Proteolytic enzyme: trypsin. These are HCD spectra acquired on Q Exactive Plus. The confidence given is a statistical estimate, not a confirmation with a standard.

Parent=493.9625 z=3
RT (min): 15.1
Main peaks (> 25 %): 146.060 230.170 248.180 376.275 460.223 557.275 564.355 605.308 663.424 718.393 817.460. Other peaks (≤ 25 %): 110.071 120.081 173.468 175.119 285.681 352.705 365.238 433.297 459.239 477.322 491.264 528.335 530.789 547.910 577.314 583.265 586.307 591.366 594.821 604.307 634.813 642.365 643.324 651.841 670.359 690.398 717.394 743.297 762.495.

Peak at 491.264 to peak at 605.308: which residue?
The spacing of 114.044 matches asparagine (N), whose residue mass is 114.043.

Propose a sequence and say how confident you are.
[TMT6plex]-SSSNLVVSTK[TMT6plex]
Match confidence: high

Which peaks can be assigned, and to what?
{"230.170": "whole tag", "376.275": "y1+", "477.322": "y2+", "491.264": "b3+", "564.355": "y3+", "577.314": "a4+", "605.308": "b4+", "663.424": "y4+", "690.398": "a5+", "718.393": "b5+", "762.495": "y5+", "817.460": "b6+"}

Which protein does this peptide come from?
Maintenance of ploidy protein mob2 (CTHT_0052780, G0SDS1, Chaetomium thermophilum), residues 50 to 59.

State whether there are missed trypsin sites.
Zero missed sites.

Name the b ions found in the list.
b3, b4, b5 and b6.

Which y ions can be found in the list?
y1, y2, y3, y4 and y5.